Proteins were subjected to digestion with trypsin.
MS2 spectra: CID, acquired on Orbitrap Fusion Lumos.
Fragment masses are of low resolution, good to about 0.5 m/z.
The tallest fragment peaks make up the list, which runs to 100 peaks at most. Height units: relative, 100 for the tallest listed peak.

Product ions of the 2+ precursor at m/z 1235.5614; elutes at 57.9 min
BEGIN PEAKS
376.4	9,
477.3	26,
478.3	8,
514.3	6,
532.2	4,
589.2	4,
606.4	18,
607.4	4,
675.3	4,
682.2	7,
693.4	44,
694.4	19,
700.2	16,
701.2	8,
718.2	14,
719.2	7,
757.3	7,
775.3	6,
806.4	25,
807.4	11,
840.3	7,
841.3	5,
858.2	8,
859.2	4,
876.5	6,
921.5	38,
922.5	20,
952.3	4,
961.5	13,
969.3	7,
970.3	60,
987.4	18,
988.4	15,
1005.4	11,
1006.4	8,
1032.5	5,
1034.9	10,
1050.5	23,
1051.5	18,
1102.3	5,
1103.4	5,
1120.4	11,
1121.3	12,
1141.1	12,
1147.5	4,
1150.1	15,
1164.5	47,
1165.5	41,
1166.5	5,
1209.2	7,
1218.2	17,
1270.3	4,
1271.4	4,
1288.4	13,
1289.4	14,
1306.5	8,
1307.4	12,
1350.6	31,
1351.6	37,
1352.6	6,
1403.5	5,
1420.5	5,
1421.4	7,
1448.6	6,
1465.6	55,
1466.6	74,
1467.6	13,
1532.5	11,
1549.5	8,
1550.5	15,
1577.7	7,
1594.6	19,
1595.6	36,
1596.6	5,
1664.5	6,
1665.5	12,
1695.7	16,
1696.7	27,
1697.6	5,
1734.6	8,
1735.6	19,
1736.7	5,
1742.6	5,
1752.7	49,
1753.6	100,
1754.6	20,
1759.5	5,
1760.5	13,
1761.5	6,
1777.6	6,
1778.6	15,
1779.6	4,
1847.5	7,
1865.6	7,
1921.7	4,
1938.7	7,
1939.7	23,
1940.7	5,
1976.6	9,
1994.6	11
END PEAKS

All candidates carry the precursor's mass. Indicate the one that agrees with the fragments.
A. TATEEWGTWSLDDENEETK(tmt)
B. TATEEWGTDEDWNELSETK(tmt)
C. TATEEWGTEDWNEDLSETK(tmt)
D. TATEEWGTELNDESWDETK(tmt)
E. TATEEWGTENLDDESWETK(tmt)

C, that is, TATEEWGTEDWNEDLSETK(tmt).

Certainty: 0.99
Interpreted peaks:
- y1, 376.4
- y2, 477.3
- y2 M+1, 478.3
- b5-H2O, 514.3
- b5, 532.2
- y3-NH3, 589.2
- y3, 606.4
- y3 M+1, 607.4
- y4-H2O, 675.3
- y4, 693.4
- y4 M+1, 694.4
- b6-H2O, 700.2
- b6-H2O M+1, 701.2
- b6, 718.2
- b6 M+1, 719.2
- b7-H2O, 757.3
- b7, 775.3
- y5, 806.4
- y5 M+1, 807.4
- b8-H2O, 858.2
- b8-H2O M+1, 859.2
- b8, 876.5
- y6, 921.5
- y6 M+1, 922.5
- y14(2+), 970.3
- b9-H2O, 987.4
- b9, 1005.4
- b9 M+1, 1006.4
- y7-H2O, 1032.5
- y15(2+), 1034.9
- y7, 1050.5
- y7 M+1, 1051.5
- b10-H2O, 1102.3
- b10-NH3, 1103.4
- b10, 1120.4
- y8-NH3, 1147.5
- y8, 1164.5
- y8 M+1, 1165.5
- b11-H2O, 1288.4
- b11, 1306.5
- y9, 1350.6
- b12-NH3, 1403.5
- b12, 1420.5
- y10-NH3, 1448.6
- y10, 1465.6
- b13-NH3, 1532.5
- b13, 1549.5
- y11-NH3, 1577.7
- y11, 1594.6
- b14, 1664.5
- y12, 1695.7
- y13-NH3, 1735.6
- y13-NH3 M+1, 1736.7
- y13, 1752.7
- b15, 1777.6
- y14-NH3, 1921.7
- y14, 1938.7